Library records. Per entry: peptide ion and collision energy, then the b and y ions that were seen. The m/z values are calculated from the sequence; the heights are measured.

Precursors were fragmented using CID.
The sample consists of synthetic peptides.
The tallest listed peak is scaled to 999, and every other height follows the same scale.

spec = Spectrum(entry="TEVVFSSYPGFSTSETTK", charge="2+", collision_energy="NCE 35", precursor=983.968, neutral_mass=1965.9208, ions=[(1637.769, 20, "y15"), (1538.701, 100, "y14"), (1391.633, 140, "y13"), (1304.600, 110, "y12"), (1217.568, 170, "y11"), (1214.573, 20, "b11"), (1054.505, 999, "y10"), (957.452, 40, "y9"), (913.430, 150, "b8"), (900.431, 20, "y8"), (868.923, 30, "y16²⁺"), (819.388, 30, "y15²⁺"), (753.362, 80, "y7"), (750.367, 20, "b7"), (696.320, 10, "y13²⁺"), (666.330, 30, "y6"), (663.335, 20, "b6"), (576.303, 30, "b5"), (565.283, 20, "y5"), (429.234, 30, "b4"), (330.166, 30, "b3")])

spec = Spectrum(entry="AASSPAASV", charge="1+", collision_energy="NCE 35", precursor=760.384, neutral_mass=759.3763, ions=[(643.305, 400, "b8"), (618.309, 130, "y7"), (556.273, 440, "b7"), (531.277, 170, "y6"), (485.235, 130, "b6"), (444.245, 999, "y5"), (414.198, 70, "b5")])

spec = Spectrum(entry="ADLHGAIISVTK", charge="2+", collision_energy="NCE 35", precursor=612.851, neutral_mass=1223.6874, ions=[(1078.589, 30, "b11"), (977.541, 30, "b10"), (925.547, 100, "y9"), (878.473, 30, "b9"), (791.441, 100, "b8"), (788.488, 759, "y8"), (731.466, 100, "y7"), (678.357, 90, "b7"), (660.429, 120, "y6"), (577.332, 50, "y11²⁺"), (565.273, 70, "b6"), (547.345, 100, "y5"), (539.798, 20, "b11²⁺"), (519.819, 999, "y10²⁺"), (494.236, 50, "b5"), (463.277, 589, "y9²⁺"), (437.214, 150, "b4"), (434.261, 100, "y4"), (347.229, 20, "y3"), (248.160, 60, "y2")])

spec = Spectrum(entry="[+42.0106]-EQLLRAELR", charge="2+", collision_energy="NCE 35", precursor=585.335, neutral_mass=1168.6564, ions=[(995.552, 120, "b8"), (882.468, 999, "b7"), (753.425, 60, "b6"), (682.388, 50, "b5"), (526.287, 20, "b4"), (499.809, 480, "y8²⁺"), (488.283, 90, "y4"), (435.780, 10, "y7²⁺"), (417.246, 20, "y3"), (413.203, 70, "b3"), (300.119, 100, "b2"), (288.203, 749, "y2"), (175.119, 60, "y1")])

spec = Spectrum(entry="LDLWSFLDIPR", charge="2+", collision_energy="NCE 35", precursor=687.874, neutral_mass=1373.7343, ions=[(1261.658, 30, "y10"), (1200.630, 30, "b10"), (1146.631, 50, "y9"), (1103.577, 450, "b9"), (1033.547, 400, "y8"), (990.493, 290, "b8"), (875.466, 180, "b7"), (847.467, 999, "y7"), (762.382, 180, "b6"), (760.435, 400, "y6"), (631.332, 360, "y10²⁺"), (615.314, 220, "b5"), (613.367, 460, "y5"), (573.819, 899, "y9²⁺"), (528.282, 410, "b4"), (517.277, 90, "y8²⁺"), (500.283, 749, "y4"), (424.237, 20, "y7²⁺"), (385.256, 330, "y3"), (342.202, 140, "b3"), (307.187, 20, "y5²⁺"), (272.172, 659, "y2"), (229.118, 60, "b2")])

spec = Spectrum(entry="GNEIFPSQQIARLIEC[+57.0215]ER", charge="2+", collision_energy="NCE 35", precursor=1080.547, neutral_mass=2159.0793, ions=[(1985.975, 340, "b17"), (1856.932, 10, "b16"), (1696.902, 480, "b15"), (1599.827, 40, "y13"), (1567.859, 140, "b14"), (1502.774, 20, "y12"), (1454.775, 70, "b13"), (1341.691, 110, "b12"), (1287.684, 20, "y10"), (1185.590, 20, "b11"), (1159.625, 30, "y9"), (1114.553, 20, "b10"), (1052.036, 80, "y17²⁺"), (1046.541, 60, "y8"), (1001.469, 40, "b9"), (995.015, 240, "y16²⁺"), (993.491, 30, "b17²⁺"), (975.504, 50, "y7"), (930.493, 999, "y15²⁺"), (928.970, 30, "b16²⁺"), (873.951, 270, "y14²⁺"), (819.403, 220, "y6"), (800.417, 330, "y13²⁺"), (784.433, 30, "b14²⁺"), (751.891, 20, "y12²⁺"), (745.352, 20, "b7"), (708.375, 40, "y11²⁺"), (706.319, 120, "y5"), (671.349, 20, "b12²⁺"), (658.320, 10, "b6"), (644.346, 40, "y10²⁺"), (593.235, 100, "y4"), (580.316, 30, "y9²⁺"), (561.267, 30, "b5"), (464.192, 300, "y3"), (414.198, 40, "b4")])

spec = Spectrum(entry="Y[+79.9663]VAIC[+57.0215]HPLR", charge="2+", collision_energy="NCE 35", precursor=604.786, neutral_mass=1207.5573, ions=[(1034.453, 240, "b8"), (965.535, 90, "y8"), (921.369, 30, "b7"), (866.466, 410, "y7"), (824.316, 410, "b6"), (795.429, 490, "y6"), (687.257, 130, "b5"), (682.345, 999, "y5"), (527.227, 190, "b4"), (522.315, 450, "y4"), (517.730, 160, "b8²⁺"), (483.271, 250, "y8²⁺"), (461.188, 60, "b7²⁺"), (433.737, 989, "y7²⁺"), (414.142, 559, "b3"), (412.662, 50, "b6²⁺"), (398.218, 50, "y6²⁺"), (385.256, 609, "y3"), (343.105, 480, "b2"), (341.676, 130, "y5²⁺"), (288.203, 220, "y2"), (261.661, 100, "y4²⁺"), (175.119, 120, "y1")])

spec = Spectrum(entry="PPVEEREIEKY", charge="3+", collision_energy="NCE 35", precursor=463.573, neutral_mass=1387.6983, ions=[(1079.537, 20, "b9"), (837.446, 10, "y6"), (681.345, 10, "y5"), (646.330, 999, "y10²⁺"), (604.320, 679, "b10²⁺"), (597.804, 110, "y9²⁺"), (552.266, 50, "b5"), (548.269, 100, "y8²⁺"), (540.272, 310, "b9²⁺"), (483.748, 180, "y7²⁺"), (475.751, 70, "b8²⁺"), (439.219, 40, "y3"), (423.224, 210, "b4"), (419.227, 190, "y6²⁺"), (354.687, 40, "b6²⁺"), (310.176, 80, "y2"), (294.181, 20, "b3"), (195.113, 10, "b2"), (182.081, 230, "y1")])

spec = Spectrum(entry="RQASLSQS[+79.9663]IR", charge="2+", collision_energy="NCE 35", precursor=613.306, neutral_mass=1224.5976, ions=[(1069.504, 40, "y9"), (1051.493, 110, "b9"), (941.445, 80, "y8"), (938.409, 110, "b8"), (870.408, 80, "y7"), (783.376, 40, "y6"), (771.411, 150, "b7"), (670.292, 160, "y5"), (643.352, 100, "b6"), (583.260, 90, "y4"), (556.320, 380, "b5"), (535.255, 70, "y9²⁺"), (471.226, 70, "y8²⁺"), (469.708, 20, "b8²⁺"), (455.201, 120, "y3"), (443.236, 50, "b4"), (356.204, 80, "b3"), (288.203, 999, "y2"), (285.167, 80, "b2"), (175.119, 90, "y1")])

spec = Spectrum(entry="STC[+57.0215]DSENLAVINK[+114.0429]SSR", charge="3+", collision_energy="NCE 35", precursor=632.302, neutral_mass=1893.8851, ions=[(1077.452, 30, "b10"), (988.553, 30, "y8"), (978.383, 20, "b9"), (917.516, 50, "y7"), (907.346, 20, "b8"), (853.910, 999, "y14²⁺"), (818.448, 120, "y6"), (817.378, 20, "b14²⁺"), (794.262, 10, "b7"), (773.895, 340, "y13²⁺"), (716.381, 130, "y12²⁺"), (705.364, 120, "y5"), (680.219, 10, "b6"), (672.865, 50, "y11²⁺"), (608.344, 50, "y10²⁺"), (591.321, 60, "y4"), (551.177, 30, "b5"), (494.780, 40, "y8²⁺"), (464.145, 20, "b4"), (459.262, 70, "y7²⁺"), (409.728, 70, "y6²⁺"), (353.186, 20, "y5²⁺"), (349.118, 70, "b3"), (262.151, 20, "y2"), (189.087, 20, "b2")])